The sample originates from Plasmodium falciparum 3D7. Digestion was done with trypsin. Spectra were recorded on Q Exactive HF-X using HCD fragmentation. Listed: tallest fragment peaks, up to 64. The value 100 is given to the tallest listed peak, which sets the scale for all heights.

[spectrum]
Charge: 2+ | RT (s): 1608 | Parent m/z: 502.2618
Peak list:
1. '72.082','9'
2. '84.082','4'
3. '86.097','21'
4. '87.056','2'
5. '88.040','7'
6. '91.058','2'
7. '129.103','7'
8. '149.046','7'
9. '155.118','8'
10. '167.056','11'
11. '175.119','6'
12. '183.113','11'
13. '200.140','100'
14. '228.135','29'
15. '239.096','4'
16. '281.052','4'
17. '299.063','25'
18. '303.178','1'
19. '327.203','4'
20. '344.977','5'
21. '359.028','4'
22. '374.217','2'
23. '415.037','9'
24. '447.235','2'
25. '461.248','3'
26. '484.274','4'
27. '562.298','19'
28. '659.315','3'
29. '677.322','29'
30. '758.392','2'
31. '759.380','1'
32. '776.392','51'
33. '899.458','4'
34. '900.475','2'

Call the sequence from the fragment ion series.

The precursor ion (m/z 502.2618, charge 2+) has a neutral mass of 1002.509 Da.

The y ions, taken from the C-terminus, build up from water plus a proton (19.018):
y1 175.119: +156.101 = R
y2 303.178: +128.059 = Q
y3 374.217: +71.039 = A
y4 461.248: +87.031 = S
y5 562.298: +101.050 = T
y6 677.322: +115.024 = D
y7 776.392: +99.070 = V
Last y ion to whole peptide (MH+): 227.12 = a mass that would fit A + R, or L/I + N, or Q + V

b ladder, read from the N-terminal end, beginning with a proton (1.007):
b2 228.135: +227.128 = a mass that would fit A + R, or L/I + N, or Q + V
b3 327.203: +99.068 = V

Partial sequence: [gap 227.128]VDTSAQR.

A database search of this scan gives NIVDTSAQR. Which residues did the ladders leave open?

Gap 227.128 -> NI (227.127)
The peptide's calculated mass is 1002.509 Da.

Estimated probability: 99%
Peak labels: {"imm V": 72.082, "imm L/I": 86.097, "a1": 87.056, "imm D": 88.040, "y1": 175.119, "a2": 200.140, "b2": 228.135, "y2": 303.178, "b3": 327.203, "y3": 374.217, "y4": 461.248, "y5": 562.298, "y6-H2O": 659.315, "y6": 677.322, "y7": 776.392}